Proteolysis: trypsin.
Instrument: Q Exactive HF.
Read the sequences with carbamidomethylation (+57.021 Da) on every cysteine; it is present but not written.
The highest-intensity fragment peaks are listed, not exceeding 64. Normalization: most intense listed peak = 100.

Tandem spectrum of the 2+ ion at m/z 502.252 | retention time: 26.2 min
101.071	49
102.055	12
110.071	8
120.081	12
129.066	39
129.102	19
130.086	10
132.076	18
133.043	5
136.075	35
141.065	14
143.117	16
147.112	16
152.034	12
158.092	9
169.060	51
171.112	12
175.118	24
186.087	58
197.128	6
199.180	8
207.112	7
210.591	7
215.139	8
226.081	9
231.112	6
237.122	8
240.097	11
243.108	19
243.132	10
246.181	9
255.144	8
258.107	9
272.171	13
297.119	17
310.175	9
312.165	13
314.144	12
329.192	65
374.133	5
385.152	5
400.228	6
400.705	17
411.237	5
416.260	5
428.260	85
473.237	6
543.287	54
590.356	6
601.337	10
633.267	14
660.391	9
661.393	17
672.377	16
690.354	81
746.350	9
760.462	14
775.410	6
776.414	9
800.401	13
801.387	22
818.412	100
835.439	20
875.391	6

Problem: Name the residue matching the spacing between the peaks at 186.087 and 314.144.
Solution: Peak-to-peak difference 128.057; matches glutamine (Q), residue mass 128.059.

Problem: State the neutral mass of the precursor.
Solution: The value is 1002.489 Da, the product of (m/z − 1.00728) and 2.

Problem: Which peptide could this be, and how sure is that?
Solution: GQQFDVGPR
Match probability: 99%
Other possibilities: n/a

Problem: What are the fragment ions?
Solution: y1 at 175.118, y2 at 272.171, y3 at 329.192, y4 at 428.260, y5 at 543.287, y6 at 690.354, y7 at 818.412, b2 at 186.087, b3 at 314.144, y2-NH3 at 255.144, y3-NH3 at 312.165, y4-NH3 at 411.237, y7-H2O at 800.401, y7-NH3 at 801.387, y7-H2O++ at 400.705, b2-NH3 at 169.060, b3-NH3 at 297.119, a2 at 158.092, Q immonium at 101.071, F immonium at 120.081

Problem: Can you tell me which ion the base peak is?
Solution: The ion at m/z 818.412 is y7, corresponding to the last 7 residues (QFDVGPR), charge 1+.